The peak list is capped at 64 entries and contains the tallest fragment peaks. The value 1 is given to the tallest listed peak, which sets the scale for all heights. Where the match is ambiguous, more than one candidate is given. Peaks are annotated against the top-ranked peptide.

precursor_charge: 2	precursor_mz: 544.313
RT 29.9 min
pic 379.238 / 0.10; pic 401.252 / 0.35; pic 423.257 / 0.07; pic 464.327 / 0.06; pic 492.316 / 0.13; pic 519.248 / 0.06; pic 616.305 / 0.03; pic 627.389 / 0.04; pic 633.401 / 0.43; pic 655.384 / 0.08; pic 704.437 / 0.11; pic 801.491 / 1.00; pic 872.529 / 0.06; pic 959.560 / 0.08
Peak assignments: int(PAPL) at 379.238, y_7++ at 401.252, y_5+ at 633.401, int(PAPLLY) at 655.384, y_6+ at 704.437, y_7+ at 801.491, y_8+ at 872.529, y_9+ at 959.560
Peptide call: GASAPAPLLYK [near certain, 99%]
PTMs: none | Molecular formula: C51H82N12O14 | Bond coverage: 5 of 10 | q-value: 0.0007 | Peptide ends: one end was not made by the enzyme | Order not shown by the fragments: G1-A2, P7-K11

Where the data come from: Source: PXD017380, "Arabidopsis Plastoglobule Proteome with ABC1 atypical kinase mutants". The biological source of the sample is Arabidopsis thaliana. Recorded for this sample: strain: Col-0; time: 2.5 weeks growth; medium: soil, 16 hour photoperiod. The peptides result from digestion with trypsin. MS used: Q Exactive.